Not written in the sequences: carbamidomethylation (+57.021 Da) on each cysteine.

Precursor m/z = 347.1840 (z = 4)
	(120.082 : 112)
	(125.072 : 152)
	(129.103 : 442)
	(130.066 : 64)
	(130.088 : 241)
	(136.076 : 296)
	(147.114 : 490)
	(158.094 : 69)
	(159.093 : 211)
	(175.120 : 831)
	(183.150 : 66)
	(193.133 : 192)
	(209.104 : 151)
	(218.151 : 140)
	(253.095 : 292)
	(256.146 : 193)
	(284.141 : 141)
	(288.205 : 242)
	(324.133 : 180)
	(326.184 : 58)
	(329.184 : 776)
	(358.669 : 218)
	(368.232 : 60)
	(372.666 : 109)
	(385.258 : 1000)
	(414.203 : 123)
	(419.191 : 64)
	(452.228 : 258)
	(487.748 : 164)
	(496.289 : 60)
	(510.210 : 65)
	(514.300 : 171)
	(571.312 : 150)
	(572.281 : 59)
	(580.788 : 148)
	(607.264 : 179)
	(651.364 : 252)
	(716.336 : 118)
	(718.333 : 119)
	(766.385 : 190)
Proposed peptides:
1) KPWAHDHEPIR, very high
Theoretical neutral mass: 1384.7000 Da | Precursor mass error: +5.0 ppm | Share of listed intensity explained: 59% | Bonds covered: 9 of 10 | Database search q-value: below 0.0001 | Observed mass: 1384.707 Da | Stretches of unproven order: K1-P2
Assigned peaks: 175.120 = y1; 288.205 = y2; 385.258 = y3; 193.133 = y3++; 514.300 = y4; 651.364 = y5; 326.184 = y5++; 766.385 = y6; 452.228 = y7++; 487.748 = y8++; 580.788 = y9++; 158.094 = y1-NH3; 368.232 = y3-NH3; 496.289 = y4-H2O; 718.333 = b6-NH3; 209.104 = internal AH; 253.095 = internal HD; 256.146 = internal PW-CO; 284.141 = internal PW; 324.133 = internal AHD; 510.210 = internal WAHD; 607.264 = internal PWAHD; 159.093 = imm. W

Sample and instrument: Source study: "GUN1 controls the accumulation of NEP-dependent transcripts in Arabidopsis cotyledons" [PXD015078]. This sample is of Arabidopsis thaliana origin. Experimental condition: strain: Col-0; genotype: wild type; material: seedlings (cotyledons); treatment: lincomycin; time: 6 days after sowing; extract: soluble protein fraction. enzyme=trypsin. MS instrument: Q Exactive.